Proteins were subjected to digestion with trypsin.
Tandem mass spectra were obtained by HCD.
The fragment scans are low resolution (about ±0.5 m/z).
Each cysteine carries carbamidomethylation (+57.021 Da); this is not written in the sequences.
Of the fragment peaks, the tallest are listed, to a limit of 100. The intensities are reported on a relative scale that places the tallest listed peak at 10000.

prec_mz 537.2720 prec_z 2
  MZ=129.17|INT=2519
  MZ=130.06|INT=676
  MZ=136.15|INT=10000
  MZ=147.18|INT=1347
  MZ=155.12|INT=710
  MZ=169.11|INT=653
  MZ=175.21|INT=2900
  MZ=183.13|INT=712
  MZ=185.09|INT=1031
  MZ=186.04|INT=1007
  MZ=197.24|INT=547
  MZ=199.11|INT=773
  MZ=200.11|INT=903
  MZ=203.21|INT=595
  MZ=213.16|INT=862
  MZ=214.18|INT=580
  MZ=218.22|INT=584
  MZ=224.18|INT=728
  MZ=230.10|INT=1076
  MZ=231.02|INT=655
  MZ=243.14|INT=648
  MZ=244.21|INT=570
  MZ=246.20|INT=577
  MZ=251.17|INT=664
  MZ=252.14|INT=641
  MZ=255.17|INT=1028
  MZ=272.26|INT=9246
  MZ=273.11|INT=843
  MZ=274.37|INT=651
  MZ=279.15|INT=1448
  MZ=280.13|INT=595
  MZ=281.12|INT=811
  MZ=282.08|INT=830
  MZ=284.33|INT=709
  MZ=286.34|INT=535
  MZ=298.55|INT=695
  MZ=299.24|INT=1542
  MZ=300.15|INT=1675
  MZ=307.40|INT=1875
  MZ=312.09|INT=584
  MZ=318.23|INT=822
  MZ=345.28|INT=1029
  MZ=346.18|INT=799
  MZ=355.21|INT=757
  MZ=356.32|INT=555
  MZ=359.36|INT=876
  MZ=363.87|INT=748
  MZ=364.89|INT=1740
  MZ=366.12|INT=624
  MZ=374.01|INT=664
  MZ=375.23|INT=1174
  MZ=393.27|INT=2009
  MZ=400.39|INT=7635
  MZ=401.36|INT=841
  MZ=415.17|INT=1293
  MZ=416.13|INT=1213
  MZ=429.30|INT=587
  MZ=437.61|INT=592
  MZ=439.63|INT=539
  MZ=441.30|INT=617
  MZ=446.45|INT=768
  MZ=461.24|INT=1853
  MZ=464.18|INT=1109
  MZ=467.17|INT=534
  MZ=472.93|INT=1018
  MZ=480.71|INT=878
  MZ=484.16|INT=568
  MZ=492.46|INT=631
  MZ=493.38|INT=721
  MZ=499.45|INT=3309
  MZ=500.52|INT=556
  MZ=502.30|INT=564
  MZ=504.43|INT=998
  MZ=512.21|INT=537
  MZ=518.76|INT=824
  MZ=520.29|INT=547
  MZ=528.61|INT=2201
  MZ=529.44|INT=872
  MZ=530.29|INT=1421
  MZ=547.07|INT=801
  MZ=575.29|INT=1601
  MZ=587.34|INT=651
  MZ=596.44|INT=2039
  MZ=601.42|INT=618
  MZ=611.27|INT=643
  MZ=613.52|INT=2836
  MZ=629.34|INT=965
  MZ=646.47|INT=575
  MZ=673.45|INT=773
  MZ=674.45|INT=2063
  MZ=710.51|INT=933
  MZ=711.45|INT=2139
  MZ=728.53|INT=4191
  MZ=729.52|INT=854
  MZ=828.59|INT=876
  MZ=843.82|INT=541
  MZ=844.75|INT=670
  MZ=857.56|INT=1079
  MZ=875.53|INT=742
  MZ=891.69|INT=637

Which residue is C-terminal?
It is arginine (R).

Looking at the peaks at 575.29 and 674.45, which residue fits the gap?
The difference is 99.16, which corresponds to valine (V), residue mass 99.07.

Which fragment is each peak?
175.21 → y1
272.26 → y2
400.39 → y3
499.45 → y4
613.52 → y5
307.40 → y5++
728.53 → y6
364.89 → y6++
183.13 → b2
461.24 → b4
575.29 → b5
674.45 → b6
596.44 → y5-NH3
710.51 → y6-H2O
711.45 → y6-NH3
155.12 → a2
318.23 → a3
528.61 → parent-H2O++
136.15 → imm. Y
401.36 → y3 iso1
500.52 → y4 iso1
729.52 → y6 iso1

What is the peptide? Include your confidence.
#1 [Gln->pyro-Glu]-QAYDNVKPR [confident]